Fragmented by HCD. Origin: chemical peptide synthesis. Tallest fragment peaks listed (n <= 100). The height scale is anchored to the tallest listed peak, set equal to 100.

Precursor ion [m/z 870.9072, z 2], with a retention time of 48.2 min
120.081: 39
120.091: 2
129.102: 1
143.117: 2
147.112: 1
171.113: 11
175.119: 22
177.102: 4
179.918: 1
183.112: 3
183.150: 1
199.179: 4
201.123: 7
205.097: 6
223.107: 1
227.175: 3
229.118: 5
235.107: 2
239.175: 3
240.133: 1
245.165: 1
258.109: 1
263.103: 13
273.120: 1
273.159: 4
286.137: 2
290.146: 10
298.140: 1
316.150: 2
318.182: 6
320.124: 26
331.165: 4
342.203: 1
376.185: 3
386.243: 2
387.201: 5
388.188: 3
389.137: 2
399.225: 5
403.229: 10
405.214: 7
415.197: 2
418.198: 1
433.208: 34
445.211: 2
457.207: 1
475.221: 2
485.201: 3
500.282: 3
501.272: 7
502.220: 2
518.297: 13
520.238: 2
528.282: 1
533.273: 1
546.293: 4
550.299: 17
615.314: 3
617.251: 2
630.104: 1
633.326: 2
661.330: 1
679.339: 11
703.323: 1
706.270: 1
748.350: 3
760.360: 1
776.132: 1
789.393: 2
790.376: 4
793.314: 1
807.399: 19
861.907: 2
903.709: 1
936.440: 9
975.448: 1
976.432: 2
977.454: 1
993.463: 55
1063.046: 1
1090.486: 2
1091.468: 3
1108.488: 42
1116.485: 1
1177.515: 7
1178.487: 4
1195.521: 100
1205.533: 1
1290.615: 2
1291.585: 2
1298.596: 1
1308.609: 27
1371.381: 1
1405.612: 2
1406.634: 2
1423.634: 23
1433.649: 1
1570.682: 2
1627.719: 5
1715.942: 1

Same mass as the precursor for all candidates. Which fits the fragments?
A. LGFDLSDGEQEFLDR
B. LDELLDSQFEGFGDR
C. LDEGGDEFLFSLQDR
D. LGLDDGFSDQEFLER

A, sequence LGFDLSDGEQEFLDR.

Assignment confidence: very strong
Peak annotations:
y10	1195.521
y8	993.463
y9	1108.488
imm F	120.081
b4	433.208
y11	1308.609
internal GFD	320.124
y12	1423.634
y1	175.119
y6	807.399
y4	550.299
a5	518.297
internal FD	263.103
y5	679.339
b2	171.113
y2	290.146
y3	403.229
y7	936.440
y10-H2O	1177.515
a4	405.214
internal LS	201.123
b3	318.182
internal GF	205.097
internal DL	229.118
y14	1627.719
y10-NH3	1178.487
y6-NH3	790.376
b5	546.293
internal GF-CO	177.102
b7	748.350
internal FDL	376.185
y9-NH3	1091.468
b6-H2O	615.314
internal LS-H2O	183.112
internal DLS	316.150
y9-H2O	1090.486
b4-H2O	415.197
y6-H2O	789.393
internal FD-CO	235.107
b6	633.326
y11-NH3	1291.585
y8-NH3	976.432
a2	143.117
prec-H2O++	861.907
y12-H2O	1405.612
y2-NH3	273.120
internal EQ	258.109
y5-H2O	661.330
internal DLS-H2O	298.140
b5-H2O	528.282
y4-NH3	533.273
b13-H2O	1433.649
y8-H2O	975.448